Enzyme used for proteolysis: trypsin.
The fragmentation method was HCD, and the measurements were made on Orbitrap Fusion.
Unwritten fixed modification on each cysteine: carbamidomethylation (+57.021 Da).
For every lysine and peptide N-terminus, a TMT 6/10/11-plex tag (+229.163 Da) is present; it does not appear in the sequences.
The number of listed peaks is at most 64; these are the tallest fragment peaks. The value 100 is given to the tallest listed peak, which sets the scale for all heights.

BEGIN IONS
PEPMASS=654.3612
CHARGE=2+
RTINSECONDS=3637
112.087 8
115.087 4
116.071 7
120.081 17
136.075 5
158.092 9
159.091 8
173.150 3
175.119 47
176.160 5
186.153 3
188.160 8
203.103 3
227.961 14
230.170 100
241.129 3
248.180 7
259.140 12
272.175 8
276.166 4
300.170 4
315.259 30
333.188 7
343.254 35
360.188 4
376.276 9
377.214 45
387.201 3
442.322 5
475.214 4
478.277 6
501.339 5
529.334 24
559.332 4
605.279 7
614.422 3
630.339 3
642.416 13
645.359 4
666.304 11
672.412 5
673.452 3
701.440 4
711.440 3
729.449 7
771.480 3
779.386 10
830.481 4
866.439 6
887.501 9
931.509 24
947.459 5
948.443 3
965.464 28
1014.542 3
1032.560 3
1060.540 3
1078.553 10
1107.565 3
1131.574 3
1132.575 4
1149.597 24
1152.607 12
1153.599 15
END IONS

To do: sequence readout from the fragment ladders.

Precursor (2+) at m/z 654.3612: neutral mass 1306.708 Da.

The y ions, taken from the C-terminus, build up from water plus a proton (19.018):
y1 175.119: +156.101 = R
y2 276.166: +101.047 = T
y3 377.214: +101.048 = T
y(n) 666.304: +289.090 = a gap that could be C(+57.02) + E
y(n) 779.386: +113.082 = L/I
y(n) 965.464: +186.078 = W
Whole peptide (MH+) minus the last y ion: 342.25 = L/I with the terminal +229.16

b ladder, read from the N-terminal end, beginning with a proton (1.007):
b1 343.254: +342.247 = L/I with the terminal +229.16
b2 529.334: +186.080 = W
b3 642.416: +113.082 = L/I
b4 729.449: +87.033 = S
b6 931.509: +202.060 = a gap that could be A + M, or D + S
b7 1032.560: +101.051 = T
From the last b ion to the whole peptide (MH+ - H2O): 257.14 = a gap that could be R + T

That gives LWLS(202.060 Da)TTR; these steps do not settle the rest. L stands for leucine or isoleucine, which have the same mass.

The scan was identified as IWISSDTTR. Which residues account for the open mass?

SD accounts for the 202.060 gap (calc. 202.059).
The whole peptide comes to 1306.708 Da, against 1306.708 measured.

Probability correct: 0.99
Assigned peaks:
m/z 112.09: immonium R-NH3
m/z 158.09: y_1-NH3
m/z 159.09: immonium W
m/z 175.12: y_1
m/z 203.10: int TT
m/z 230.17: cleaved tag
m/z 259.14: y_2-NH3
m/z 272.18: int WI-CO
m/z 276.17: y_2
m/z 300.17: int WI
m/z 315.26: a_1
m/z 343.25: b_1
m/z 360.19: y_3-NH3
m/z 377.21: y_3
m/z 387.20: int WIS
m/z 475.21: y_4-NH3
m/z 501.34: a_2
m/z 529.33: b_2
m/z 614.42: a_3
m/z 642.42: b_3
m/z 645.36: parent-H2O^2+
m/z 666.30: y_6
m/z 711.44: b_4-H2O
m/z 729.45: b_4
m/z 779.39: y_7
m/z 931.51: b_6
m/z 947.46: y_8-H2O
m/z 948.44: y_8-NH3
m/z 965.46: y_8
m/z 1014.54: b_7-H2O
m/z 1032.56: b_7